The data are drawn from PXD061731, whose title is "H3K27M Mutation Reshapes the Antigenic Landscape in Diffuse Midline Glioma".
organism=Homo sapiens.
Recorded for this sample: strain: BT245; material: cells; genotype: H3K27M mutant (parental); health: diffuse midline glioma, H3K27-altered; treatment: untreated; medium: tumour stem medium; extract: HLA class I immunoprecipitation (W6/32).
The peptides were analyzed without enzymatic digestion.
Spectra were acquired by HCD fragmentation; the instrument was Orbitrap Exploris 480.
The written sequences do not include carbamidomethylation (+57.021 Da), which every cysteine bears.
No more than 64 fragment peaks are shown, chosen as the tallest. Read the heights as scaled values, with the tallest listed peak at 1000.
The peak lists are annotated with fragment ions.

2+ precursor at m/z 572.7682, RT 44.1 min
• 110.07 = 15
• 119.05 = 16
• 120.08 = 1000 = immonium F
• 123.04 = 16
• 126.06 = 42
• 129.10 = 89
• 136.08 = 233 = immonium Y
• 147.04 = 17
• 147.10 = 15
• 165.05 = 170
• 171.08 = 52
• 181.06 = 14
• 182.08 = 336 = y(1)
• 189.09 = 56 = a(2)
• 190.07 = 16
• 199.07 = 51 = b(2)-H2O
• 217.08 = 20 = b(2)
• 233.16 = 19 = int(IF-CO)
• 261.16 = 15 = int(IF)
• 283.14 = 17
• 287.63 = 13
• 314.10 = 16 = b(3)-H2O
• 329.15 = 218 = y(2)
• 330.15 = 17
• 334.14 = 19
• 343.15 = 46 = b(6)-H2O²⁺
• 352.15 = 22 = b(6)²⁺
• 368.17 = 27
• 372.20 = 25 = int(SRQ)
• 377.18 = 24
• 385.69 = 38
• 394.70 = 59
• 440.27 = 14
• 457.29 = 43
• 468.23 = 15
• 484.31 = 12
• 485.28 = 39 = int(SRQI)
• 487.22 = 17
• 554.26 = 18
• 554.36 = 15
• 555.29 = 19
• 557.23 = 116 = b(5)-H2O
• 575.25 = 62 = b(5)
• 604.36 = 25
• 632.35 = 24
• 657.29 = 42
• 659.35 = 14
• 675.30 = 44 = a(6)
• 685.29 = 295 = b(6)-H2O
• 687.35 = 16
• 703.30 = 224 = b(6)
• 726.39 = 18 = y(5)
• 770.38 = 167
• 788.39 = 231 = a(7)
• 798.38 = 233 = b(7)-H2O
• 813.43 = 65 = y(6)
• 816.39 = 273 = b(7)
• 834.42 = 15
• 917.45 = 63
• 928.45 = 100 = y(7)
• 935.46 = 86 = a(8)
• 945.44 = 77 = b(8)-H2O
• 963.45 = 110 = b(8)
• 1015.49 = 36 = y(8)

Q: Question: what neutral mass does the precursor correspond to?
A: 1143.522 Da, which is the difference m/z − 1.00728 multiplied by 2.

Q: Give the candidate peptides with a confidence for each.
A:
1. ESDSRQIFY (99%)

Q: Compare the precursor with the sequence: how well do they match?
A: By calculation the m/z is 572.7671, which means an error of +1.9 ppm.